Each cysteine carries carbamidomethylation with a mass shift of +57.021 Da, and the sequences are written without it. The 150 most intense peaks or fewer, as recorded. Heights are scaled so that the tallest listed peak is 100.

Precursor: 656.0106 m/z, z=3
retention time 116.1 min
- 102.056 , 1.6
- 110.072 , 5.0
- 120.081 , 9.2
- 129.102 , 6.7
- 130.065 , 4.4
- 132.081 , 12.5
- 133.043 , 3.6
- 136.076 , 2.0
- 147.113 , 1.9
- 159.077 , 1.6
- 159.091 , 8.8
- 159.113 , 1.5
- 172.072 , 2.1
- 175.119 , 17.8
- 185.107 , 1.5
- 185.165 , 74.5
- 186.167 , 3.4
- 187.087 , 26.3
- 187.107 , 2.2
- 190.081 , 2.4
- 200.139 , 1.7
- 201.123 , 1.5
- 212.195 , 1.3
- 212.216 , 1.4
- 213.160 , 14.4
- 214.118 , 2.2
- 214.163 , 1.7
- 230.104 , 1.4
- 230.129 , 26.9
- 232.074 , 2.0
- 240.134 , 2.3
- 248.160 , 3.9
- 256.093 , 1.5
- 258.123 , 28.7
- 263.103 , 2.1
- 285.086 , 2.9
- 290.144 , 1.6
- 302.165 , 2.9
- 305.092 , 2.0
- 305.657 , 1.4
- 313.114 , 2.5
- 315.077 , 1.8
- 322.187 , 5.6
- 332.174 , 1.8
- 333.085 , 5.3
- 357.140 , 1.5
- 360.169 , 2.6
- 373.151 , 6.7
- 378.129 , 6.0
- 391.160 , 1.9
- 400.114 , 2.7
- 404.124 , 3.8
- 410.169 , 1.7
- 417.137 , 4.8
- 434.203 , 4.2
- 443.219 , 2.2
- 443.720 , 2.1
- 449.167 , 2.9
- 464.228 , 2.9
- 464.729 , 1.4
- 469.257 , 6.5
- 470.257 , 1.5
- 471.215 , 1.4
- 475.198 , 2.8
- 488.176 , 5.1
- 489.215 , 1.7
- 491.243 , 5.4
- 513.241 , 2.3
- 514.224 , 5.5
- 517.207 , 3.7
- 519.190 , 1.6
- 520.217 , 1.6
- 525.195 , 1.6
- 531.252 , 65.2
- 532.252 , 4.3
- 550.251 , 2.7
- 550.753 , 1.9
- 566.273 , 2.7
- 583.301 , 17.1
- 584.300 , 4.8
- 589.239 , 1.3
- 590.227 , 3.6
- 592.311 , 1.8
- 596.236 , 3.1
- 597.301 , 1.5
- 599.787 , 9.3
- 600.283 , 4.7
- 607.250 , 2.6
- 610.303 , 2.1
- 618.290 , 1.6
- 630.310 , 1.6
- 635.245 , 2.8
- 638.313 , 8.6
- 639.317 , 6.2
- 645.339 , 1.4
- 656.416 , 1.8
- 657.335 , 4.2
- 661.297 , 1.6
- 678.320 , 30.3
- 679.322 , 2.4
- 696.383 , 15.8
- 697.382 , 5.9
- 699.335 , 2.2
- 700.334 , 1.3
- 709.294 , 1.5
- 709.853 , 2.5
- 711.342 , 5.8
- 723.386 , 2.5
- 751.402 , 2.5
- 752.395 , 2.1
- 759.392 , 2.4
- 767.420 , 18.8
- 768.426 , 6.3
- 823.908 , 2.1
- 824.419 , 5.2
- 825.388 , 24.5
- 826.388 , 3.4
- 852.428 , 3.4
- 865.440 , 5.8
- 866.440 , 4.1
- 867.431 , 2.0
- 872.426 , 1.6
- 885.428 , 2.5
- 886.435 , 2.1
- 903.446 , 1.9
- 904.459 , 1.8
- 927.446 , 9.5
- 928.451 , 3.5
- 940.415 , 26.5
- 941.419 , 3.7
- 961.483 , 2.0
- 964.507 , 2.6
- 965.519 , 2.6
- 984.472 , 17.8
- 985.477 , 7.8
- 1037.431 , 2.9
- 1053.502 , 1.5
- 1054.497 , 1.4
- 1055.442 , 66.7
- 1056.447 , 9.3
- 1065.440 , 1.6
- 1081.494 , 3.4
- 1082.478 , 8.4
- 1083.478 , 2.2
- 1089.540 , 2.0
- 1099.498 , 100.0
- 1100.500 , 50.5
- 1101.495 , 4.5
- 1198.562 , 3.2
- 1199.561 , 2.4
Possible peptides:
#1 DATKDVSVSVVNIFGADTK: 0.90
Mods: none
Calculated monoisotopic mass: 1965.0055 Da
Share of listed intensity explained: 7%
Backbone bonds with an ion: 9 of 18
From protein: Mucin-13 (Muc13, P19467)
Location: 342-360
Organism: Mus musculus
Neutral mass: 1965.010 Da
Residues the ladder does not order: D1-V6, S7-S9, G15-D17
Ion assignments:
F immonium 120.08
y6 638.31
y1-H2O 129.10
y6 13C 639.32
y8 865.44
y5 491.24
y8 13C 866.44
y2 248.16
y9 964.51
y7 751.40
b9-H2O 885.43
b7-H2O 699.34
b9-H2O²⁺ 443.22
b9-H2O²⁺ 13C 443.72
b9-H2O 13C 886.44
b9 903.45
y1 147.11
a2 159.08
b6 630.31
b7-H2O 13C 700.33
Looks chimeric with: AWDDFFPGSDR (2+, m/z 656.78): y1 175.12, b2 258.12, y2 290.14, b3 373.15, b4 488.18, y5 531.25, b5 635.25, y6 678.32, y7 825.39, y8 940.42, y9 1055.44

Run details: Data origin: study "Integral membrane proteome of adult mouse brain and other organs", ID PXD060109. Sampled organism(s): Mus musculus. Conditions of this sample: genotype: wild type; material: intestine; extract: integral membrane fraction (carbonate-extracted); time: adult. For digestion, trypsin was used.